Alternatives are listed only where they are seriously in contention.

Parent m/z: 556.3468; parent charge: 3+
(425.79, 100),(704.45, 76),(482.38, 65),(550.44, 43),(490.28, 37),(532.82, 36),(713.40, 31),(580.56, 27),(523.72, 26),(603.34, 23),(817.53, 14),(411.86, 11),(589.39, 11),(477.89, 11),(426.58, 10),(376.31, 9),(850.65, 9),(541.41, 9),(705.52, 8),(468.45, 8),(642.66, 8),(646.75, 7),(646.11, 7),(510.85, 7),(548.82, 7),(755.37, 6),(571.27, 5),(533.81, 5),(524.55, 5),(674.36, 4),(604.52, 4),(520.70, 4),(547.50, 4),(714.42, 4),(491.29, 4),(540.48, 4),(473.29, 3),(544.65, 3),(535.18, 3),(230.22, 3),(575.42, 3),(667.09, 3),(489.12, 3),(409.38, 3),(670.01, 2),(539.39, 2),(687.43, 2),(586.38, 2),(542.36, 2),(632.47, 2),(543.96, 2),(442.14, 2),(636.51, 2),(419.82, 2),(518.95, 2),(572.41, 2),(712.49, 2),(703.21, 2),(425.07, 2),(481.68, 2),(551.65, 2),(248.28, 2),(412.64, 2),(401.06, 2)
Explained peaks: y1 +K[+229.1629] = 376.31; y2 +N = 490.28; y3 +L = 603.34; y4 +T = 704.45; y5 +I = 817.53; y6++ +H = 477.89; y8++ +AA = 548.82; y10++ +LE = 670.01; b3 +[+229.1629]-VLE = 571.27; b5 +AA = 713.40; b6++ +H = 425.79; b7++ +I = 482.38; b8++ +T = 532.82; b9++ +L = 589.39; y3-NH3 = 586.38; y4-NH3 = 687.43; b8-H2O++ = 523.72; b9-H2O++ = 580.56; precursor-H2O+++ = 550.44; y2 13C = 491.29; b3 13C = 572.41; y3 13C = 604.52; y4 13C = 705.52; b5 13C = 714.42
Putative peptide: [+229.1629]-VLEAAHITLNK[+229.1629]
Conf.: 0.99
Modifications: a TMT 6/10/11-plex tag on the N-terminus and a TMT 6/10/11-plex tag on K11
Chemical formula: C70[13C]8H133N17[15N]2O20
Calculated monoisotopic mass: 1666.0183 Da
Bonds covered: 8 of 10
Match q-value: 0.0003
Observed mass: 1666.019 Da

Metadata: This one is from Paratrimastix pyriformis. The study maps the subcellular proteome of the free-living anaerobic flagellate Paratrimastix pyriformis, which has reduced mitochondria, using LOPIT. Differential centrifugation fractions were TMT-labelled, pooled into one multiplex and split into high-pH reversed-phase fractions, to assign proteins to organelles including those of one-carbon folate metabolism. Recorded for this sample: material: cells; tmt channels: differential centrifugation subcellular fractions (LOPIT). The enzyme used for digestion was trypsin. The instrument in this experiment was Orbitrap Fusion; ions were fragmented by CID. Fragment masses are of low resolution, good to about 0.5 m/z.